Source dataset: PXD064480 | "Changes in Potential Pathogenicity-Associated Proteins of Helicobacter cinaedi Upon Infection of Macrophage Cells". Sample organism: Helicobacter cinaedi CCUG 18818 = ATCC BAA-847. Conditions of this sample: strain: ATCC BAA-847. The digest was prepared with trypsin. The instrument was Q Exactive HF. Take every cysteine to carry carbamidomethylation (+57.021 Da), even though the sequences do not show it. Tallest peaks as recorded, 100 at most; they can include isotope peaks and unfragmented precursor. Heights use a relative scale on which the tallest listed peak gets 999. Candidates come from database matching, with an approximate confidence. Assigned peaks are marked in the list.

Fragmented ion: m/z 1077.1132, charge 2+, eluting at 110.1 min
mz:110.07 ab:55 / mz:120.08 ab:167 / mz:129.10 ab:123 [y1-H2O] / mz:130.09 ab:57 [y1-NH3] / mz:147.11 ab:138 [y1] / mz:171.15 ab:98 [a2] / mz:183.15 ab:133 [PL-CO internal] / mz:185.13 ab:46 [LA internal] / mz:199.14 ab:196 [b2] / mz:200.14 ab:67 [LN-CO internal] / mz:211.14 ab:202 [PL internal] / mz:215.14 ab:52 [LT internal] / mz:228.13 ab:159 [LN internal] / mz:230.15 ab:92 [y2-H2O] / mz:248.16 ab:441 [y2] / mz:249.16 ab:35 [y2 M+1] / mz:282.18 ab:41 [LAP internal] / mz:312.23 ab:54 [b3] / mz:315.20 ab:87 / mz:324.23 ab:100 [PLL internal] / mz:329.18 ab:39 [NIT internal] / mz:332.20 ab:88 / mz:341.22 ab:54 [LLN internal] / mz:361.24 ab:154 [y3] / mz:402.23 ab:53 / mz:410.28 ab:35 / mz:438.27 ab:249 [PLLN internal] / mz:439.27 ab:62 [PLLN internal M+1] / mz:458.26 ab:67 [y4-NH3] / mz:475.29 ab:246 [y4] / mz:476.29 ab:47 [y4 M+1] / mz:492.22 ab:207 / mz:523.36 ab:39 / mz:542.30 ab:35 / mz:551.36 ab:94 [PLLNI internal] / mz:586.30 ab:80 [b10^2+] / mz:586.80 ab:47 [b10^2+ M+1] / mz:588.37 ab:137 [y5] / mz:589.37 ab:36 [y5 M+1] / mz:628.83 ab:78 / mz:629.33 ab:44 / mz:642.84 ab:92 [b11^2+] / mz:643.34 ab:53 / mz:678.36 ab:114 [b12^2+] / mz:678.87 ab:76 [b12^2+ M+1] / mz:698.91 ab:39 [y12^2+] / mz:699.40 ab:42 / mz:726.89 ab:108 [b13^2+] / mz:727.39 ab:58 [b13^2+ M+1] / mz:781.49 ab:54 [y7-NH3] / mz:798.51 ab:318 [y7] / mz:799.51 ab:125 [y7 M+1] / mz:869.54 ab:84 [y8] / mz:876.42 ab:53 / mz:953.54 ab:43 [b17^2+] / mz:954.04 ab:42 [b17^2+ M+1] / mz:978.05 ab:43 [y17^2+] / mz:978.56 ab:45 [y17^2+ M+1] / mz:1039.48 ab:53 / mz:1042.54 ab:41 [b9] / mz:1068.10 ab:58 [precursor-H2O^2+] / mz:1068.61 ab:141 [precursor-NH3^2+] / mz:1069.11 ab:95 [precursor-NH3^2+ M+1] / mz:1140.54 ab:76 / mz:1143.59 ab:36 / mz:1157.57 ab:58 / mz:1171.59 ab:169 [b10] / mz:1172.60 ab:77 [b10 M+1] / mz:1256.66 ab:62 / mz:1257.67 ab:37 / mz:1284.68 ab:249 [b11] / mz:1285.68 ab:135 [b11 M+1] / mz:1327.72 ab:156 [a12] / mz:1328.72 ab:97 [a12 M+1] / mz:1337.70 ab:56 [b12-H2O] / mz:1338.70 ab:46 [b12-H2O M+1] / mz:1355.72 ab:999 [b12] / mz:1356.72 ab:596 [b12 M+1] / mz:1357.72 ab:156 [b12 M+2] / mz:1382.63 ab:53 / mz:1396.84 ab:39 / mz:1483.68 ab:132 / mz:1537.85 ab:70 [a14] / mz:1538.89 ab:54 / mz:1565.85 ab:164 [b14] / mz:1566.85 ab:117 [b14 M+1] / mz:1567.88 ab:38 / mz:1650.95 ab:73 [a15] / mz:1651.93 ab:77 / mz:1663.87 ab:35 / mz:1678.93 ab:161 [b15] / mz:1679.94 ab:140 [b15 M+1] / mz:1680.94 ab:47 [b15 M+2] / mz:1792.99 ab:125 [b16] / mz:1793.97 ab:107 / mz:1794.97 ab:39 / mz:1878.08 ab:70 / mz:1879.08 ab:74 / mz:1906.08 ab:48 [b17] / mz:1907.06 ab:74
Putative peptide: VVLTTQDREELAPLLNITK
ID confidence: high, 99%
Lower-ranked matches: nothing close
Formula: C95H165N25O31
Order not shown by the fragments: T4-D7, R8-E9